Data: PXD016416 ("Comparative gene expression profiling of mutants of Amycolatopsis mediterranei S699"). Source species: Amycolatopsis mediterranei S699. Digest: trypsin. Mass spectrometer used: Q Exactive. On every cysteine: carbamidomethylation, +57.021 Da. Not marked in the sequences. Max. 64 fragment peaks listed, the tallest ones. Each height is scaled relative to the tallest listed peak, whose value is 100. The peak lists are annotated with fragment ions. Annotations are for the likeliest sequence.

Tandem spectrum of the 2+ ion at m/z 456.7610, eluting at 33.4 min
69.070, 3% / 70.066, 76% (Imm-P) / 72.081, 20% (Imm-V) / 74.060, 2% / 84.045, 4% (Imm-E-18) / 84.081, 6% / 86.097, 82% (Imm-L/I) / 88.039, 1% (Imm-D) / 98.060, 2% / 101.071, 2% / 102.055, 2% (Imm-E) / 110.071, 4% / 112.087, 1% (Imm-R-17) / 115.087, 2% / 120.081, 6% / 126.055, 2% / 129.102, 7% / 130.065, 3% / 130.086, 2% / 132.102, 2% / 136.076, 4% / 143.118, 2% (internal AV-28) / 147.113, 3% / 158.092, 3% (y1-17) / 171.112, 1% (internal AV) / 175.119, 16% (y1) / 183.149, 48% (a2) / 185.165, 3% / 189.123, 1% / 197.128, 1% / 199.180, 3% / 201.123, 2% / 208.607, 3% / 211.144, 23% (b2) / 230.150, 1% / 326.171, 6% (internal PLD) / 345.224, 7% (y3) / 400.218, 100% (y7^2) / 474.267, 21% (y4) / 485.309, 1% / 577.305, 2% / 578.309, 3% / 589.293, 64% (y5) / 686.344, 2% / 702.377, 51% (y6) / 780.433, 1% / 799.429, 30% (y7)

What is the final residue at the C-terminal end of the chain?
Arginine, written R.

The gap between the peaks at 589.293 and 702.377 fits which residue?
The gap amounts to 113.084; the matching residue is leucine or isoleucine (L/I) at residue mass 113.084.

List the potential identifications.
IPLDEAVR
Est. probability: 0.99

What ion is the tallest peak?
The peak at m/z 400.218 is y7^2: the last 7 residues (PLDEAVR), charge 2+.

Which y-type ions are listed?
y1, y3, y4, y5, y6 and y7.

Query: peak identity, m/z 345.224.
Peak m/z 345.224 -> y3: the last 3 residues (AVR), charge 1+.